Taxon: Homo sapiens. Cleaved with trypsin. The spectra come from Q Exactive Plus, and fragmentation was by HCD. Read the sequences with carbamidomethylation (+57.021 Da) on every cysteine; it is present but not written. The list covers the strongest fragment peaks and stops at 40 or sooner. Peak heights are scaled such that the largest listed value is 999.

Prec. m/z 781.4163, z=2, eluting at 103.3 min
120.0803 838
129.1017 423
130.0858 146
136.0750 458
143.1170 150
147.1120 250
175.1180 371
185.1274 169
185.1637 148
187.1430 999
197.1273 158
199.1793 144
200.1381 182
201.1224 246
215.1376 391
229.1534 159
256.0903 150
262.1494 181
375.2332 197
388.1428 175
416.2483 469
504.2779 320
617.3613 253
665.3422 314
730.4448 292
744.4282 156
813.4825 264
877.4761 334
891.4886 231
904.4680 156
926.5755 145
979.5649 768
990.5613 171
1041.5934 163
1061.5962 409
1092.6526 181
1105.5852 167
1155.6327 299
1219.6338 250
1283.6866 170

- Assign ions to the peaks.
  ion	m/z
y1	175.1180
y2	262.1494
y3	375.2332
y4	504.2779
y5	617.3613
y6	730.4448
y7	877.4761
y8	990.5613
y9	1105.5852
y10	1219.6338
b2	215.1376
y7-CH4SO	813.4825
y9-CH4SO	1041.5934
y10-CH4SO	1155.6327
y11-CH4SO	1283.6866
y11-H2O++	665.3422
b2-H2O	197.1273
a2	187.1430

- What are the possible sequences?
  TIQNDIM[Oxidation]LLQ[Deamidated]LSR
P(correct): 99%

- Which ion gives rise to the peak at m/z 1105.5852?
  The ion y9 gives the peak at m/z 1105.5852; it corresponds to the last 9 residues (DIMLLQLSR), charge 1+.

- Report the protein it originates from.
  Cathepsin G (CTSG, P08311), residues 104 to 116.